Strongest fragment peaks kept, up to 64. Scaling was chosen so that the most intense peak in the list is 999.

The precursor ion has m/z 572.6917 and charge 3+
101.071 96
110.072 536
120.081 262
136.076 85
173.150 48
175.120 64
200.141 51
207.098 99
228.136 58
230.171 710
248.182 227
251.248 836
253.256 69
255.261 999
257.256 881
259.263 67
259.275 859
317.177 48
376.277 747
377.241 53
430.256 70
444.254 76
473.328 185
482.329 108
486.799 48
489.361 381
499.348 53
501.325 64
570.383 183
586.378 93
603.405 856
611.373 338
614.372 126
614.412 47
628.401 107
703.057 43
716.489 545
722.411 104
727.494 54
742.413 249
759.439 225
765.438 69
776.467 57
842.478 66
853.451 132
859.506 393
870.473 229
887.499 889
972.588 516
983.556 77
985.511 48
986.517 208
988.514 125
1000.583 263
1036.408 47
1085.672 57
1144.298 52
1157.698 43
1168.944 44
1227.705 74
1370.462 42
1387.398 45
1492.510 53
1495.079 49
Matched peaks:
  376.277 y1 +K(+229.16)
  489.361 y2 +L
  603.405 y3 +N
  716.489 y4 +I
  628.401 b3 +(+229.16)-RLE
  759.439 b4 +M
  887.499 b5 +Q
  444.254 b5++
  1000.583 b6 +I
  1227.705 b8 +IN
  586.378 y3-NH3
  482.329 b2-NH3
  611.373 b3-NH3
  742.413 b4-NH3
  870.473 b5-NH3
  983.556 b6-NH3
  859.506 a5
  972.588 a6
  101.071 imm Q
  230.171 whole tag
Peptide: (+229.16)-RLEMQIINLK(+229.16)
Conf.: 99%
Also possible: none
Modified residues: a TMT 6/10/11-plex tag on the N-terminus and a TMT 6/10/11-plex tag on K10 | Theoretical neutral mass: 1715.0533 Da | Cleavages seen: 7 of 9 | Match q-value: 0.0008 | From protein: Rootletin (MGAL_10B030738, A0A8B6DTX0) | Species: Mytilus galloprovincialis

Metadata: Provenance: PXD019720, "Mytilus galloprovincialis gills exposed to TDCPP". Origin (species): Mytilus galloprovincialis. The sample: run type: fraction series; material: gills; mixed conditions: control, solvent control (acetone) and TDCPP 10 µg/L at 7 and 28 days; extract: high pH reversed-phase peptide fraction; fraction: fraction 8. Protein digestion was performed with trypsin. What were the spectra measured on? LTQ Orbitrap Elite.